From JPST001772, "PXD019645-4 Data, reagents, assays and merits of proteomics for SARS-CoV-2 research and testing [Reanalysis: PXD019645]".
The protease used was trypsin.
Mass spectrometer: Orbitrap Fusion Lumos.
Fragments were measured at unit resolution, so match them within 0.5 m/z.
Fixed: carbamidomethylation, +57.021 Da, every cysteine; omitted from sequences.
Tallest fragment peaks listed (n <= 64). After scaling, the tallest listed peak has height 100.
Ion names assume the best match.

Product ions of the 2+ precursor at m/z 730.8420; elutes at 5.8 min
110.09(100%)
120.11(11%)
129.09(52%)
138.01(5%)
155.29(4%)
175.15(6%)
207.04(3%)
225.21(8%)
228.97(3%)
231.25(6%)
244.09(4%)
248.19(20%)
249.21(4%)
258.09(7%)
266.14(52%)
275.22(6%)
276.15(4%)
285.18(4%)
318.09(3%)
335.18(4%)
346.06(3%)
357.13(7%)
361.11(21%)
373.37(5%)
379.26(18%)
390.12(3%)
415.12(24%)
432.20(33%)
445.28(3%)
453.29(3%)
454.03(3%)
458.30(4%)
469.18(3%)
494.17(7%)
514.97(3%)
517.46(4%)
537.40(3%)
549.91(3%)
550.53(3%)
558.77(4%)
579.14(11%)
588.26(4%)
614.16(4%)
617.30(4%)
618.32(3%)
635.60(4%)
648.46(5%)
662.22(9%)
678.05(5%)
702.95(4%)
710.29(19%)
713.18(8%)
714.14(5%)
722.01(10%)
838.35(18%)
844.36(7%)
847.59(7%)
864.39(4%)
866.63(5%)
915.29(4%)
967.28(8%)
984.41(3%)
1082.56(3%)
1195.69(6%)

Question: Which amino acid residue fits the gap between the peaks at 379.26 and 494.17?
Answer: Gap: 114.91 | Match: aspartate (D) | Residue mass: 115.03

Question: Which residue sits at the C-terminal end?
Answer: R, arginine.

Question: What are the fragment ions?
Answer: y1+ +R 175.15 | y2+ +C 335.18 | y3+ +P 432.20 | y4+ +F 579.14 | y5+ +M 710.29 | y6+ +Q 838.35 | y8+ +DE 1082.56 | y10++ +KI 662.22 | b2+ +HK 266.14 | b3+ +I 379.26 | b4+ +D 494.17 | y2-NH3+ 318.09 | y3-NH3+ 415.12 | b2-H2O+ 248.19 | b3-H2O+ 361.11 | b7-H2O+ 864.39 | parent-H2O++ 722.01 | immonium F 120.11

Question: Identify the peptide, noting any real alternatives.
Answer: {"HKIDEQMFPCR": 0.99}

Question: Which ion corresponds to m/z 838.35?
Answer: m/z 838.35 is y6+: the last 6 residues (QMFPCR), charge 1+.

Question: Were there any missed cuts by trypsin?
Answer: Cleavage did not occur after K2; the total is 1.